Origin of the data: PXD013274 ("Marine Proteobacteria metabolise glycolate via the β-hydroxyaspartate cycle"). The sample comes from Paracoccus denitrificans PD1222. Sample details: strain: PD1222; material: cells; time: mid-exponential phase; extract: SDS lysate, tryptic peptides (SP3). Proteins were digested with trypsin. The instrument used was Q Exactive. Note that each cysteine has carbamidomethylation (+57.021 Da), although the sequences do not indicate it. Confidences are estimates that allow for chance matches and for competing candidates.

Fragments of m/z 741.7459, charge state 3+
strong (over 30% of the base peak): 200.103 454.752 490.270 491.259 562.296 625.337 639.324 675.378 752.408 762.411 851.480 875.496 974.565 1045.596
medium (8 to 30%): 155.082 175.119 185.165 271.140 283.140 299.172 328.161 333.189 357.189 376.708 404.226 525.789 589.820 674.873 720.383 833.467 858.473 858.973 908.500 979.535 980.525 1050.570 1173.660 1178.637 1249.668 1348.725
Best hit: RAEPGQIVGAAQAVISLASATGR (prob. 99%)
Molecular formula: C94H163N31O31
Monoisotopic mass: 2222.2131 Da
Mass error: +1.2 ppm
Matched intensity: 95%
Cleavages seen: 17 of 22
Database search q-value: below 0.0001
Protein match: Efflux transporter, RND family, MFP subunit (Pden_2653, A1B5E6)
Taxon: Paracoccus denitrificans
Measured neutral mass: 2222.216 Da
Residues whose order the peaks leave open: R1-E3, P4-Q6, T21-G22
Fragment matches: y1 175.119, y3 333.189, y4 404.226, y5 491.259, y6 562.296, y7 675.378, y8 762.411, y9 875.496, y10 974.565, y11 1045.596, y12 1173.660, b3 357.189, b6 639.324, b7 752.408, b7++ 376.708, b8 851.480, b9 908.500, b9++ 454.752, b10 979.535, b10++ 490.270, b11 1050.570, b11++ 525.789, b12 1178.637, b12++ 589.820, b13 1249.668, b13++ 625.337, b14 1348.725, b14++ 674.873, y9-NH3 858.473, b8-H2O 833.467, PG internal 155.082, AQ internal 200.103, AAQ internal 271.140, PGQ internal 283.140, GQI internal 299.172, GAAQ internal 328.161